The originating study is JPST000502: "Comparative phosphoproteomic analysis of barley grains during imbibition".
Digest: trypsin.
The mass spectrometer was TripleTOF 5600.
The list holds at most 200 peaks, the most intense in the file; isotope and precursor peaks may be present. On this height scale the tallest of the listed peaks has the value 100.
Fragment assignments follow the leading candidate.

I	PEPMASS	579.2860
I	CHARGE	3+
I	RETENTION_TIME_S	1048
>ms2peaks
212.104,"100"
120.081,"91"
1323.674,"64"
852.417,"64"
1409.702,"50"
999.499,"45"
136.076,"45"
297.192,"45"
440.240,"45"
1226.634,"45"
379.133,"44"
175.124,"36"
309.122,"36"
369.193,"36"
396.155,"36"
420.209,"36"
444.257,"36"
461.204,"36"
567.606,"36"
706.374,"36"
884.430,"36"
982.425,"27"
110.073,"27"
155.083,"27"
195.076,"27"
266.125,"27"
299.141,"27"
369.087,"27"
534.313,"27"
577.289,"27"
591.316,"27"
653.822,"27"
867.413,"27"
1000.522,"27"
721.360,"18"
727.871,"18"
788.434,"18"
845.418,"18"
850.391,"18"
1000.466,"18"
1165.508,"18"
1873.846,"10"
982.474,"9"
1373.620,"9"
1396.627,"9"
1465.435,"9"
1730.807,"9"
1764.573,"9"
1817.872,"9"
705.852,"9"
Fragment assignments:
* 212.104 = b2
* 120.081 = F immonium
* 1323.674 = y12
* 852.417 = y7
* 999.499 = y8
* 440.240 = y4
* 1226.634 = y11
* 309.122 = b3-NH3
* 369.193 = y3
* 396.155 = b4-NH3
* 884.430 = b9
* 110.073 = H immonium
* 155.083 = internal-PG
* 195.076 = b2-NH3
* 266.125 = internal-QH
* 577.289 = y5
* 653.822 = y12-NH3^2+
* 867.413 = b9-NH3
* 982.474 = y8-NH3
* 705.852 = y13^2+
Assignment: NPNSPGGLFFQHAGHR
ID confidence: almost certain
Explained intensity: 52%
Bonds covered: 9 of 15
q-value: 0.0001
Order taken from the database: N1-P2, G6-L8, F10-Q11, G14-R16